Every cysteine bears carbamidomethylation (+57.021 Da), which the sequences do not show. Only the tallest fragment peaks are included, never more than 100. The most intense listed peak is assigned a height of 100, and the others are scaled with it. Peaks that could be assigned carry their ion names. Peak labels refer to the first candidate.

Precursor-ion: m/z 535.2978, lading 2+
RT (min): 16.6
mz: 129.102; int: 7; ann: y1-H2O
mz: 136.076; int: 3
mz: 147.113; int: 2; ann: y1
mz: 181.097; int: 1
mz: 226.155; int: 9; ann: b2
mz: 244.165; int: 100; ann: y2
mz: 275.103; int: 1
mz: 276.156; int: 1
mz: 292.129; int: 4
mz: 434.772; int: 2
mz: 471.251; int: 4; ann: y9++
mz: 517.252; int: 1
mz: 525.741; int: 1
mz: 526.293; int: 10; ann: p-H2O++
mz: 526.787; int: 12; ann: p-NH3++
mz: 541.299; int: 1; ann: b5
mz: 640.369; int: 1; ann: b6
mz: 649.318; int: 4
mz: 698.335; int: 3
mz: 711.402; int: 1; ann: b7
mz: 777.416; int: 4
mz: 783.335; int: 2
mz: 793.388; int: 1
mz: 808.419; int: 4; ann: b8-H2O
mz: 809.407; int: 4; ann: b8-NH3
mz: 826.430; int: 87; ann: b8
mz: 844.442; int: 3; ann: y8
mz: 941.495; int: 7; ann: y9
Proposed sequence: KPSVEVADPK [99%]
PTMs: none | Calculated mass: 1068.5815 Da | Precursor mass error: -0.4 ppm | Intensity explained: 89% | Neutral mass: 1068.581 Da | Order taken from the database: S3-E5

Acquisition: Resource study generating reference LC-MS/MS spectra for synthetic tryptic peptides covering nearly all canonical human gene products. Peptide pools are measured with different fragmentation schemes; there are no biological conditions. Sample conditions: run type: standard. For these spectra the fragmentation method was HCD. These are synthetic peptides, not a digest.